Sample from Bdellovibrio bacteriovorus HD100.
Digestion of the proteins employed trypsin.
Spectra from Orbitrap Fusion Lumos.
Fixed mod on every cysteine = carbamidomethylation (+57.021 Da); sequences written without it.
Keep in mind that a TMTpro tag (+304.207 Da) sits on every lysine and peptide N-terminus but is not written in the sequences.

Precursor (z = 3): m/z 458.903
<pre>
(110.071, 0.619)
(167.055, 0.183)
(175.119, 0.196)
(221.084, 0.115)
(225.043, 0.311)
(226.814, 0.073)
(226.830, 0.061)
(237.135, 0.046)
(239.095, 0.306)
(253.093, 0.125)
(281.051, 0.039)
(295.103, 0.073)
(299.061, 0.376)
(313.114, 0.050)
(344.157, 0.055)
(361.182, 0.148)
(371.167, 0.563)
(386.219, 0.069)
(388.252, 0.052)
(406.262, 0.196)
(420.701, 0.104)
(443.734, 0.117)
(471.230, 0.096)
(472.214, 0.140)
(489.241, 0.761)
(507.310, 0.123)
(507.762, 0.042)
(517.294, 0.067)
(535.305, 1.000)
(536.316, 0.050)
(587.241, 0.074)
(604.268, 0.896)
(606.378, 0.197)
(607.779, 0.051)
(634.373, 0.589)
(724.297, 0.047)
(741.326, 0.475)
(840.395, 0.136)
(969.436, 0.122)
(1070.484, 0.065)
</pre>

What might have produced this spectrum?
TEVHDQGER (confidence 99%)

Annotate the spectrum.
immonium H 110.071; y1 175.119; int VH 237.135; int HD 253.093; y3-NH3 344.157; y3 361.182; y6(2+) 371.167; b4(2+) 386.219; b1 406.262; y7(2+) 420.701; b5(2+) 443.734; y4-H2O 471.230; y4-NH3 472.214; y4 489.241; a2 507.310; b6(2+) 507.762; b2-H2O 517.294; b2 535.305; y5-NH3 587.241; y5 604.268; a3 606.378; b3 634.373; y6-NH3 724.297; y6 741.326; y7 840.395; y8 969.436

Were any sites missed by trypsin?
Zero missed sites.

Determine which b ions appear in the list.
b1, b2, b3, b4, b5 and b6.